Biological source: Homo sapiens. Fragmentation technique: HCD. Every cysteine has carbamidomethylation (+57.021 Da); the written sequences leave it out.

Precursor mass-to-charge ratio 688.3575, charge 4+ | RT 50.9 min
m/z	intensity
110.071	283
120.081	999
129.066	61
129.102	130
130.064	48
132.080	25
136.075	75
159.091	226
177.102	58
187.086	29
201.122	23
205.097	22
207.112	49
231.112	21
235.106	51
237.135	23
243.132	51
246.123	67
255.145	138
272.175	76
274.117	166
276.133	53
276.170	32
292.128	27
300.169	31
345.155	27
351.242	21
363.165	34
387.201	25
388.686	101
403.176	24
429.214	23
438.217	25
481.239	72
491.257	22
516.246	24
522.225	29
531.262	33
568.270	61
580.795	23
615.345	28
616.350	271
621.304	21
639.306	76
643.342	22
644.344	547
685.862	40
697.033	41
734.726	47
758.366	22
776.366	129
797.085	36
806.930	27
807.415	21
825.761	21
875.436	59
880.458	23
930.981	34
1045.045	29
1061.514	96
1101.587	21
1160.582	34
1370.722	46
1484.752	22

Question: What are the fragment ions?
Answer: 255.145 = y2 +HV, 481.239 = y4 +PE, 568.270 = y5 +S, 639.306 = y6 +A, 776.366 = y7 +H, 388.686 = y7^2, 875.436 = y8 +V, 438.217 = y8^2, 1061.514 = y9 +W, 531.262 = y9^2, 1160.582 = y10 +V, 580.795 = y10^2, 1370.722 = y12 +PL, 685.862 = y12^2, 1484.752 = y13 +N, 806.930 = y14^2 +K, 880.458 = y15^2 +F, 930.981 = y16^2 +T, 1045.045 = y18^2 +EV, 697.033 = y18^3, 1101.587 = y19^2 +I, 734.726 = y19^3, 825.761 = y21^3 +SW, 129.066 = b2 +AG, 276.133 = b3 +F, 363.165 = b4 +S, 237.135 = y2-18, 429.214 = y8-18^2, 345.155 = b4-18, 177.102 = int(GF-28), 201.122 = int(VT), 205.097 = int(GF), 207.112 = int(FS-28), 235.106 = int(FS), 243.132 = int(IE), 246.123 = int(SW-28), 272.175 = int(WI-28), 274.117 = int(SW), 276.170 = int(FK), 292.128 = int(GFS), 300.169 = int(WI), 387.201 = int(SWI), 491.257 = int(TFKN), 516.246 = int(SWIE), 110.071 = Imm-H, 120.081 = Imm-F, 159.091 = Imm-W

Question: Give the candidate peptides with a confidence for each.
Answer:
1) AGFSWIEVTFKNPLVWVHASPEHV, near certain

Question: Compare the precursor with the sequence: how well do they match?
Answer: The calculated m/z is 688.3577, so the error is -0.3 ppm.